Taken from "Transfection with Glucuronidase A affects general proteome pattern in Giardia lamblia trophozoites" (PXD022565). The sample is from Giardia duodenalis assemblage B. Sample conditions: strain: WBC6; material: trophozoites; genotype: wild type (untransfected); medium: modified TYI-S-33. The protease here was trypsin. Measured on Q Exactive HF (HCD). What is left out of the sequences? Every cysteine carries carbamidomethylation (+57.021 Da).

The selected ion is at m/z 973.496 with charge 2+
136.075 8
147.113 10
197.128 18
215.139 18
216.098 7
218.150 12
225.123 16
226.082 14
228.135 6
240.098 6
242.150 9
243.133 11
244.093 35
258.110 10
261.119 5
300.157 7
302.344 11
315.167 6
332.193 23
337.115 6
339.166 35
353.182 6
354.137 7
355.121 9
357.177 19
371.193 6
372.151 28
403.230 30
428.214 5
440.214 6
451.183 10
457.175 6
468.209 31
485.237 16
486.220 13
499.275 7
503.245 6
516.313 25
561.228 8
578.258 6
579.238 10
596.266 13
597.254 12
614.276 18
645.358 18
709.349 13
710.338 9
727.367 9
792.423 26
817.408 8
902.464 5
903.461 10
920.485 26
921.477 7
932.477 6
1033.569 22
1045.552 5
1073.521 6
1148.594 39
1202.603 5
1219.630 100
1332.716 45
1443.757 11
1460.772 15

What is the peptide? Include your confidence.
1) ELNEQIADLQFELANAK [0.99]

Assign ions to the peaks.
y1 147.113, y2 218.150, y3 332.193, y4 403.230, y5 516.313, y6 645.358, y7 792.423, y8 920.485, y9 1033.569, y10 1148.594, y11 1219.630, y12 1332.716, y13 1460.772, b2 243.133, b3 357.177, b4 486.220, b5 614.276, b6 727.367, y3-NH3 315.167, y8-NH3 903.461, y11-NH3 1202.603, y13-NH3 1443.757, b2-H2O 225.123, b3-H2O 339.166, b4-H2O 468.209, b5-H2O 596.266, b5-NH3 597.254, b6-H2O 709.349, b6-NH3 710.338, a2 215.139, int. NE-CO 216.098, int. NE-H2O 226.082, int. LN 228.135, int. EQ-H2O 240.098, int. QI 242.150, int. NE 244.093, int. EQ 258.110, int. IAD 300.157, int. EQI-H2O 353.182, int. EQI 371.193, int. NEQ 372.151, int. QIAD 428.214, int. LNEQ 485.237

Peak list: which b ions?
b2, b3, b4, b5 and b6.

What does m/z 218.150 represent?
mz=218.150; ion=y2; description=the last 2 residues (AK), charge 1+

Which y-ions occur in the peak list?
y1, y2, y3, y4, y5, y6, y7, y8, y9, y10, y11, y12 and y13.